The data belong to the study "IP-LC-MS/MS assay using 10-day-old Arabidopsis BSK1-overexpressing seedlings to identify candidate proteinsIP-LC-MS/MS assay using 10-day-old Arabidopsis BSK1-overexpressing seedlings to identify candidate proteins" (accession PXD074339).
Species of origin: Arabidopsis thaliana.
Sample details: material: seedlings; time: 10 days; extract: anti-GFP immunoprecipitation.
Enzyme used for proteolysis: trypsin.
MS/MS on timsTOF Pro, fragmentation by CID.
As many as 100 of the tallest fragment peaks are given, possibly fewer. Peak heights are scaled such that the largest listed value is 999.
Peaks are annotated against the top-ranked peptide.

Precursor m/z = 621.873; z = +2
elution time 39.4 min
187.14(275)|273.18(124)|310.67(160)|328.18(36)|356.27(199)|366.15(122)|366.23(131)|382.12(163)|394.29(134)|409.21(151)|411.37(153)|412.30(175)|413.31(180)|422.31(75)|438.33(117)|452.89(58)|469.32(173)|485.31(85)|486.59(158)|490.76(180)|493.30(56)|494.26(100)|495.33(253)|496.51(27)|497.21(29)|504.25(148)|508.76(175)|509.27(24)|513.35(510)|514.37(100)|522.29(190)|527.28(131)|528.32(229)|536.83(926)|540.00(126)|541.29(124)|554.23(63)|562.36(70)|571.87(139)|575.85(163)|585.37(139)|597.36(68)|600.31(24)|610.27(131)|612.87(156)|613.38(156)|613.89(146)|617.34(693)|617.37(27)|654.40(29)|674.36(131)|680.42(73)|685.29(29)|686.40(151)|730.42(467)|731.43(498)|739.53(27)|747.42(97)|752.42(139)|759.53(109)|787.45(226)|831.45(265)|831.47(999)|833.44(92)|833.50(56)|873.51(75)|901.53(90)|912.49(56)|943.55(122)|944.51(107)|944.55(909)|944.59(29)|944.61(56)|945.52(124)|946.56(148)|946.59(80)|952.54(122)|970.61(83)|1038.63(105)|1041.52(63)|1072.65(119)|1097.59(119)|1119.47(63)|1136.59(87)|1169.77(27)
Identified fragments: y4 504.25 | y5 +I 617.34 | y6 +I 730.42 | y7 +T 831.47 | y8 +L 944.55 | y9 +K 1072.65 | y9(2+) 536.83 | b4 412.30 | b5 +T 513.35 | b7 +II 739.53 | y5-NH3 600.31 | y9-NH3(2+) 528.32 | b4-H2O 394.29 | b5-H2O 495.33 | prec-H2O(2+) 612.87 | prec-NH3(2+) 613.38
Candidate: GIKLTIIEEAR
Certainty: 0.99
PTMs: none
Molecular formula: C55H99N15O17
Explained intensity: 42%
Order not shown by the fragments: G1-I2, E8-R11